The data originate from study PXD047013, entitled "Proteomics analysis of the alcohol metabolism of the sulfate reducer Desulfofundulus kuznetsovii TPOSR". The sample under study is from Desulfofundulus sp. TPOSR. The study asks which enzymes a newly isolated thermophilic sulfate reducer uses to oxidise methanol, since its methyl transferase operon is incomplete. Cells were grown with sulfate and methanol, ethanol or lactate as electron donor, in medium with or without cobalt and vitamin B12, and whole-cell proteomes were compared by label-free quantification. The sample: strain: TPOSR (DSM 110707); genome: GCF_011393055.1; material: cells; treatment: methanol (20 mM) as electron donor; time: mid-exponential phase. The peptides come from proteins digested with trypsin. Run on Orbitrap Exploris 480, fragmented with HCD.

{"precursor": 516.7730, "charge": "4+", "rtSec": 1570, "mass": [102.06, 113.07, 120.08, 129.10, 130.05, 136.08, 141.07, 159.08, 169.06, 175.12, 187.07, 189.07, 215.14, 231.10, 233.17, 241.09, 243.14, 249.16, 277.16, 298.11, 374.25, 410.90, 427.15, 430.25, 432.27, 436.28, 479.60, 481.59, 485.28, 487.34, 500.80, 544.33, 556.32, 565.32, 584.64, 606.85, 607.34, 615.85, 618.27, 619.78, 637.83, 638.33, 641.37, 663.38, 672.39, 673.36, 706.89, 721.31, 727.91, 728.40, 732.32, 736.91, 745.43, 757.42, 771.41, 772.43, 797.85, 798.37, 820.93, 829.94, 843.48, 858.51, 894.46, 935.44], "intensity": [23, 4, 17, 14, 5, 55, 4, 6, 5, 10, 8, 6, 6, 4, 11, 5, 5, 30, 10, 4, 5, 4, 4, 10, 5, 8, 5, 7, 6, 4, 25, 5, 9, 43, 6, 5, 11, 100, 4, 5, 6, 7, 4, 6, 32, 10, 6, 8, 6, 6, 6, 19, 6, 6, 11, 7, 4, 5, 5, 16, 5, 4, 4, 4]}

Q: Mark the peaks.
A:
  102.06 immonium E
  136.08 immonium Y
  159.08 internal EG-28
  169.06 internal EG-18
  175.12 y1
  187.07 internal EG
  215.14 internal LT
  231.10 internal TE
  243.14 internal LE
  249.16 a2
  277.16 b2
  410.90 y10(3+)
  436.28 y7(2+)
  500.80 y8(2+)
  556.32 y9-18(2+)
  565.32 y9(2+)
  606.85 y10-18(2+)
  607.34 y10-17(2+)
  615.85 y10(2+)
  663.38 y11-18(2+)
  672.39 y11(2+)
  721.31 b6
  727.91 y12-18(2+)
  728.40 y12-17(2+)
  736.91 y12(2+)
  820.93 y14-18(2+)
  829.94 y14(2+)
  894.46 y15(2+)
  935.44 b8

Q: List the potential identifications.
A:
* YLEGEELTEEEIKRGIR - 99%

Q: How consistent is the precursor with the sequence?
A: Error in ppm: +4.5 (calculated m/z 516.7707).

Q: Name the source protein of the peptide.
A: Elongation factor G (fusA, A0A6N7ILT3, Desulfofundulus thermobenzoicus), residues 229 to 245; number of other genes with the same peptide: 1.

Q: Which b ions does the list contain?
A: b2, b6 and b8.